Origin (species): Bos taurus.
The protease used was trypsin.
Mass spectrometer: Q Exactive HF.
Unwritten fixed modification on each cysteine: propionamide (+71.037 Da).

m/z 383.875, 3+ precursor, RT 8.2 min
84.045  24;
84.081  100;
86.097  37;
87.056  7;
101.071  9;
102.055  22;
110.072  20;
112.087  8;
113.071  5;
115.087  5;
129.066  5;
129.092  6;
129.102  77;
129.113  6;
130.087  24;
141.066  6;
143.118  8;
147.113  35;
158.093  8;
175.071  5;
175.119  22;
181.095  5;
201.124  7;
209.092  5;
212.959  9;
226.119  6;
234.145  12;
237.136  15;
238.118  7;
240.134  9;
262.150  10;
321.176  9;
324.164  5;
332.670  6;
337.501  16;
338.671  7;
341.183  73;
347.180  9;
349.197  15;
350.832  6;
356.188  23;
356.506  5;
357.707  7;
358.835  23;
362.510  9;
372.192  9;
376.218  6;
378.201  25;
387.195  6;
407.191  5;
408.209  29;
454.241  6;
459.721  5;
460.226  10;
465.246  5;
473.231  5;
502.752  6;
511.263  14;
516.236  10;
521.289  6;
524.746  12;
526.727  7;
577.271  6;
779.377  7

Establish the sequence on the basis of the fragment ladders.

The uncharged mass of the precursor at m/z 383.875 (3+) is 1148.603 Da.

y ladder, read from the C-terminal end, beginning with water plus a proton (19.018):
y1 147.113: +128.095 = K
y2 234.145: +87.032 = S
y3 321.176: +87.031 = S
y4 408.209: +87.033 = S
y5 521.289: +113.080 = L/I
y7 779.377: +258.088 = a mass that would fit E + E
What is left from the last y ion to MH+: 370.23 = an unread stretch

Sequence with mass gaps: [gap 370.23][gap 258.088]LSSSK. Leu and Ile weigh the same, so both are written L.

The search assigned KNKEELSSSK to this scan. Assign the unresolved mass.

Gap 370.23 -> KNK (370.233)
Gap 258.088 -> EE (258.085)
Calculated mass 1148.604 Da; observed 1148.603 Da.

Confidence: very strong
Annotation:
84.045  immonium E-H2O
84.081  immonium K-NH3
86.097  immonium L/I
87.056  immonium N
102.055  immonium E
113.071  b2-H2O++
129.102  y1-H2O
130.087  y1-NH3
147.113  y1
226.119  b2-NH3
234.145  y2
321.176  y3
378.201  precursor-NH3+++
408.209  y4
454.241  y8++
502.752  y9-NH3++
511.263  y9++
521.289  y5
779.377  y7